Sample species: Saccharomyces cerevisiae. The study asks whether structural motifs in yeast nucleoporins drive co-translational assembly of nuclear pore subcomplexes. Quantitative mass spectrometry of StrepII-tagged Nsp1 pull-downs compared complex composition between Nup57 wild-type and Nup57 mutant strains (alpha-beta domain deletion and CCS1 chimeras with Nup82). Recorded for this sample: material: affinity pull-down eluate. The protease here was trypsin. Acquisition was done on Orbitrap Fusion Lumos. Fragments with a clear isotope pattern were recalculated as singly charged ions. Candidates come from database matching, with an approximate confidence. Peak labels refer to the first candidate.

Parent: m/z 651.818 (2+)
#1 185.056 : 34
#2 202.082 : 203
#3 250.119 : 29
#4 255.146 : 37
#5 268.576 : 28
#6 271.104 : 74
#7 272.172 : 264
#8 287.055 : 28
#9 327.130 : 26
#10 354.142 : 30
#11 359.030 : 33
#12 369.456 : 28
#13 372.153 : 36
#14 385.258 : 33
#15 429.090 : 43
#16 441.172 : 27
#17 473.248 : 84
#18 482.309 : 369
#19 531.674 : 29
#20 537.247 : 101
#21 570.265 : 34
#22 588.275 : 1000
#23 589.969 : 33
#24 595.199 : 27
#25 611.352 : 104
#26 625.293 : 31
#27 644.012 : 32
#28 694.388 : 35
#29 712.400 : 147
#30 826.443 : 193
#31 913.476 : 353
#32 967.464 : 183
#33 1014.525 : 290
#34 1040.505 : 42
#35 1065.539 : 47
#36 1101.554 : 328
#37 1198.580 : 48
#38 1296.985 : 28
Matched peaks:
272.172 y2 +PR
385.258 y3 +I
482.309 y4 +P
611.352 y5 +E
712.400 y6 +T
826.443 y7 +N
913.476 y8 +S
1014.525 y9 +T
1101.554 y10 +S
202.082 b2 +NS
255.146 y2-NH3
694.388 y6-H2O
185.056 b2-NH3
271.104 b3-H2O
372.153 b4-H2O
First choice: NSSTSNTEPIPR
P(correct): 99%
Competing matches: none found
Molecular formula: C52H87N17O22; Calculated mass: 1301.6212 Da; Intensity explained: 56%; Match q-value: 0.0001; Stretches of unproven order: N1-S2, P11-R12